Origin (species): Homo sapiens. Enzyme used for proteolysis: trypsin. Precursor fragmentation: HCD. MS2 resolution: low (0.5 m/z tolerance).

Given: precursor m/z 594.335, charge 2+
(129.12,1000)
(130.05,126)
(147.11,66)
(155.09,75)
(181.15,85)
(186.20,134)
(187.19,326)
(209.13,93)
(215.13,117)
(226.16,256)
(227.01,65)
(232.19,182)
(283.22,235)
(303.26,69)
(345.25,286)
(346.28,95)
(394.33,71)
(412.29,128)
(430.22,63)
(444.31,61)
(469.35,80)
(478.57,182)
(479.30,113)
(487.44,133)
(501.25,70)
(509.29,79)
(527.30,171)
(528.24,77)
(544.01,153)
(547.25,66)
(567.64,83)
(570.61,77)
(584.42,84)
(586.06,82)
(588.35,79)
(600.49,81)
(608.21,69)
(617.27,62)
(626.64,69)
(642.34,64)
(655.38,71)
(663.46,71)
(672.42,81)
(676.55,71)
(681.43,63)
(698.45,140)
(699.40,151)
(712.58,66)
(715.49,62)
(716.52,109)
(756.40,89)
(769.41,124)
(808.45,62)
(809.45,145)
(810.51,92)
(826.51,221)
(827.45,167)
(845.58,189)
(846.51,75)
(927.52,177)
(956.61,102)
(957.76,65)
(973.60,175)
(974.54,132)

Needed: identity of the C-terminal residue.
Lysine (K)

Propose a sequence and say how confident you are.
TLQEQLEKAK (confidence 0.99)

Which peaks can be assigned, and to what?
y1+ (147.11), y5+ (588.35), y6+ (716.52), y7+ (845.58), y8+ (973.60), y8++ (487.44), y9++ (544.01), b2+ (215.13), b5+ (600.49), y1-H2O+ (129.12), y6-H2O+ (698.45), y6-NH3+ (699.40), y8-NH3+ (956.61), a2+ (187.19), a4+ (444.31), y7+ isotope (846.51), y8-NH3+ isotope (957.76), y8+ isotope (974.54)

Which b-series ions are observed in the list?
b2 and b5.

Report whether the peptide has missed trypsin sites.
1 in total, after K8.

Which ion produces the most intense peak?
The peak at m/z 129.12 belongs to y1-H2O+, i.e. the last residue (K), charge 1+ after loss of water.